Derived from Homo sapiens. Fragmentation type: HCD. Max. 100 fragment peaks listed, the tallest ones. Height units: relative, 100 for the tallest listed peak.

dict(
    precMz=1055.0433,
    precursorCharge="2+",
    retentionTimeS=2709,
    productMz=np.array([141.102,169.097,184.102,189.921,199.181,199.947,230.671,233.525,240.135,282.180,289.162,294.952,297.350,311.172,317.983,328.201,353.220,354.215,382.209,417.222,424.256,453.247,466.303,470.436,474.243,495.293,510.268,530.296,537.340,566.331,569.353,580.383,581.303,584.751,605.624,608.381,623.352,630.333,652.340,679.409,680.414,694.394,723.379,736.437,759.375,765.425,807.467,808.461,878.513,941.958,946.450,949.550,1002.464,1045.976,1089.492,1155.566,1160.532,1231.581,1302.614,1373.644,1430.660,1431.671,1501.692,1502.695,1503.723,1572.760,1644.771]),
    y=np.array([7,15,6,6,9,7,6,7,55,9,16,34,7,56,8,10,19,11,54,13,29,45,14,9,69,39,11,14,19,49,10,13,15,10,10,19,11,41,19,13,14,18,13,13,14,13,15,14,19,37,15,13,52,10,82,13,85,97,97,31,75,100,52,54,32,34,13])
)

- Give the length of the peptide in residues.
  Peptide length = 26 residues.

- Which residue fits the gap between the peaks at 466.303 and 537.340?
  The difference is 71.037, which corresponds to alanine (A), residue mass 71.037.

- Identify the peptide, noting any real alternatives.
  - LLPAAAAAGAAAASGGEEGVGGAGGR	99%

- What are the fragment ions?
  141.10 is int(PA-28) | 169.10 is int(PA) | 199.18 is a2 | 240.14 is int(PAA) | 282.18 is int(LPA) | 289.16 is y3 | 311.17 is int(PAAA) | 353.22 is int(LPAA) | 382.21 is int(PAAAA) | 417.22 is y5 | 453.25 is int(PAAAAA) | 466.30 is b5 | 474.24 is y6 | 537.34 is b6 | 580.38 is a7 | 608.38 is b7 | 630.33 is y8 | 679.41 is b8 | 736.44 is b9 | 759.38 is y9 | 807.47 is b10 | 878.51 is b11 | 941.96 is y24(2+) | 949.55 is b12 | 1002.46 is y12 | 1089.49 is y13 | 1160.53 is y14 | 1231.58 is y15 | 1302.61 is y16 | 1373.64 is y17 | 1430.66 is y18 | 1431.67 is y18+i | 1501.69 is y19 | 1502.70 is y19+i

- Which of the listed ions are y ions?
  y3, y5, y6, y8, y9, y12, y13, y14, y15, y16, y17, y18, y19 and y24.